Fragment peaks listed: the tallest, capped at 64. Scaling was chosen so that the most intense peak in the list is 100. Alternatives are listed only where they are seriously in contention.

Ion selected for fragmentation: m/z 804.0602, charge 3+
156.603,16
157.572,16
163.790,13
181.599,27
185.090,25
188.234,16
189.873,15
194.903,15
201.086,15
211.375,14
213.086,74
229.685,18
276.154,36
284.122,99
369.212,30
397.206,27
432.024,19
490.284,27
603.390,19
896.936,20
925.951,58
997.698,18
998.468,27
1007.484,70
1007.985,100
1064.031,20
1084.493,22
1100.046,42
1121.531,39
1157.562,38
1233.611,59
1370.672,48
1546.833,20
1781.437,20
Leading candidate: PDALYTIEHHLSADDLETLEK (probable)
Mass error: -4.6 ppm; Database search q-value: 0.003; Peptide ends: one end was not made by the enzyme; Residues whose order the peaks leave open: P1-D2, T6-H9, L11-E17, T18-L19, E20-K21
Ions assigned: {"276.154": "y2", "490.284": "y4", "1233.611": "y11", "1370.672": "y12", "925.951": "y16^2+", "1007.484": "y17^2+", "1064.031": "y18^2+", "213.086": "b2", "284.122": "b3", "397.206": "b4", "185.090": "a2", "369.212": "a4", "1007.985": "y17^2+ M+1"}

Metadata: Proteins were digested with trypsin. Spectra from Orbitrap Fusion Lumos, fragmentation method HCD.